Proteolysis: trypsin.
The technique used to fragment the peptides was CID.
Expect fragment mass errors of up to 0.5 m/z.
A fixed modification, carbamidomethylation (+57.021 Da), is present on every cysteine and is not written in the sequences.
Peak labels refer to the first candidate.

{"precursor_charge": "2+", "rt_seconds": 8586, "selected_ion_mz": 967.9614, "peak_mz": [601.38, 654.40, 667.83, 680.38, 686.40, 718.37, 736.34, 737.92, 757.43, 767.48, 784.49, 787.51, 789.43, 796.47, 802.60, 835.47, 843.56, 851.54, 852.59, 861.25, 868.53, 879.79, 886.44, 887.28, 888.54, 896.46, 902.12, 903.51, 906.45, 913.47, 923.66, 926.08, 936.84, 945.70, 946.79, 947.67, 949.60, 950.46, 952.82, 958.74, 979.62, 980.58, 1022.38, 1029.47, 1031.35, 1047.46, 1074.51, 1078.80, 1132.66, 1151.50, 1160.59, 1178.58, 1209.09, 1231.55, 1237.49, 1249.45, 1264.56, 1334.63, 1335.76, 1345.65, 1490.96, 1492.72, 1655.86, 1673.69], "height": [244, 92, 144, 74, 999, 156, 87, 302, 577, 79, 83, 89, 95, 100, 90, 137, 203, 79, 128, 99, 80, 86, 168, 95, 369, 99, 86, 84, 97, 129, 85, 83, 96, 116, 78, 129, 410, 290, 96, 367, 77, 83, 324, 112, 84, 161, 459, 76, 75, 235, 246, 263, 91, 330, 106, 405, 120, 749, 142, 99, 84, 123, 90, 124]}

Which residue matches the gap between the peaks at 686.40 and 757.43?
Delta = 71.03; match: alanine (A) (residue mass 71.04).

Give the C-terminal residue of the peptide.
R (arginine).

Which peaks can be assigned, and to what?
686.40  y6
757.43  y7 +A
888.54  y8 +M
1074.51  y9 +W
1237.49  y10 +Y
1334.63  y11 +P
667.83  y11²⁺
718.37  y12²⁺ +T
1492.72  y13 +G
796.47  y14²⁺ +V
601.38  b6
861.25  b8 +PY
1047.46  b9 +W
1178.58  b10 +M
1249.45  b11 +A
1673.69  b15
737.92  y13-H2O²⁺
680.38  b7-H2O
1029.47  b9-H2O
1160.59  b10-H2O
1231.55  b11-H2O
1655.86  b15-H2O
958.74  p-H2O²⁺
1335.76  y11+i

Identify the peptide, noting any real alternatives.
{"[Gln->pyro-Glu]-QTMVGTPYWMAPEVVSR": "firm"}

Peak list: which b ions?
b6, b8, b9, b10, b11 and b15.

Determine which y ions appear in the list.
y6, y7, y8, y9, y10, y11, y12, y13 and y14.

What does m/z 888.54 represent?
The ion observed at m/z 888.54 is y8. It represents the last 8 residues (MAPEVVSR), charge 1+.

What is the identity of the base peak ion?
That peak, m/z 686.40, is y6: the last 6 residues (PEVVSR), charge 1+.